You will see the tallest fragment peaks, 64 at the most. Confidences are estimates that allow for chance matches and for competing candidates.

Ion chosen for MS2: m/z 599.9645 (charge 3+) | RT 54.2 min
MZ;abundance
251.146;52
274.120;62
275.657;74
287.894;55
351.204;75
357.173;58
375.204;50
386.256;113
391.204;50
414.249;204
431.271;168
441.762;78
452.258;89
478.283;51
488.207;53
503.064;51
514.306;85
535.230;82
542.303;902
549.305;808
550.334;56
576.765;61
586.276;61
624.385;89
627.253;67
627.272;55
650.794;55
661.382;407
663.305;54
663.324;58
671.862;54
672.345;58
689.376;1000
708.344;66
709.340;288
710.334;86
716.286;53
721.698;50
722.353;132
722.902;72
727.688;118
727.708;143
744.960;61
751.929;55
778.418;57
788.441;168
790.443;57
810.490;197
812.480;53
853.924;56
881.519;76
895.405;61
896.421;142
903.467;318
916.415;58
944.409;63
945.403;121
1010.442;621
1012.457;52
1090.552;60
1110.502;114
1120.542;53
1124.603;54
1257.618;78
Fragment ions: y3 at 351.20; QFV internal at 375.20; a3 at 386.26; b3 at 414.25; y4 at 452.26; b4 at 542.30; y5 at 549.31; a5 at 661.38; b5-NH3 at 672.35; b5 at 689.38; y6 at 709.34; b6 at 788.44; y7 at 895.41; b7 at 903.47; y8 at 1010.44
Top candidate: [Carbamidomethyl]-RSIQFVDWC[Carbamidomethyl]PTGFK
Match probability: 0.70
Precursor neutral mass: 1796.872 Da

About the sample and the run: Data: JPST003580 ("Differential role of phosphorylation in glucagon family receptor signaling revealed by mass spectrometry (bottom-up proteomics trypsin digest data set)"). Species of origin: Homo sapiens. Sample details: strain: FreeStyle 293-F; material: cells; treatment: vehicle (DMSO); time: 10 min. Proteins were cut into peptides with trypsin.